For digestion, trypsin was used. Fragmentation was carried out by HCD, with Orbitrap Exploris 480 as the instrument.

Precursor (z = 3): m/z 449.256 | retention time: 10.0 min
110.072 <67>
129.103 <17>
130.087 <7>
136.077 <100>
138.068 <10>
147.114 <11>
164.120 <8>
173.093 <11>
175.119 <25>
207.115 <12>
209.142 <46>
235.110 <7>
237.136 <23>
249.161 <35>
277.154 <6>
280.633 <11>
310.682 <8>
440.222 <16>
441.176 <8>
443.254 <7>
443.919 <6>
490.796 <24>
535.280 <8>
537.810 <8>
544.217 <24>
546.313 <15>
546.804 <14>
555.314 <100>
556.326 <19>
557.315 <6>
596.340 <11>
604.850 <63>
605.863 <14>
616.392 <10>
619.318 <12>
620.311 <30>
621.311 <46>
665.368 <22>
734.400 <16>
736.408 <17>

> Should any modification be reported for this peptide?
Negative.

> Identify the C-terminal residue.
Arginine, i.e. R.

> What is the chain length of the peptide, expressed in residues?
12 residues long.

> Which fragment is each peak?
175.119	y1
616.392	y5
490.796	y9^2
555.314	y10^2
604.850	y11^2
237.136	b2
280.633	b5^2
546.313	y10-18^2
546.804	y10-17^2
596.340	y11-17^2
209.142	a2
443.254	prec-18^3
110.072	imm(H)

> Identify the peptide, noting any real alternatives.
1. HVEGHGLSVVRR, confident, 99%

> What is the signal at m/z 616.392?
The signal at m/z 616.392 is annotated y5: the last 5 residues (SVVRR), charge 1+.

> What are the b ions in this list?
b2 and b5.